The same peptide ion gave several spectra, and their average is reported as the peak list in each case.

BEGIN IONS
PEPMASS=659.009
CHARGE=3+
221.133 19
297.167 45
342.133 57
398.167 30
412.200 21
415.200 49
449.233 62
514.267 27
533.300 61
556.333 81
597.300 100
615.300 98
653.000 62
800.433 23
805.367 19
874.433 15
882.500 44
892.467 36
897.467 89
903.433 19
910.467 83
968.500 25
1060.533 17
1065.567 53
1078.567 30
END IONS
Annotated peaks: 556.333: y5, 800.433: y7 +ED, 897.467: y8 +P, 449.233: y8^2+, 968.500: y9 +A, 1065.567: y10 +P, 533.300: y10^2+, 415.200: b3 +REE, 514.267: b4 +V, 615.300: b5 +T, 910.467: b8 +PPT, 1078.567: b10 +PA, 398.167: b3-NH3, 597.300: b5-H2O, 892.467: b8-H2O, 1060.533: b10-H2O, 653.000: precursor-H2O^3+, 342.133: internal PED
Rank 1: REEVTPPTPAPEDPAQLK (0.90)
Cleavages seen: 8 of 17
Protein match: Protein LYRIC (Mtdh, Q9Z1W6)
Stretches of unproven order: R1-E3, P6-T8, E12-D13, P14-K18

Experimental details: The sample was sourced from Rattus norvegicus. The spectra were recorded with CID fragmentation.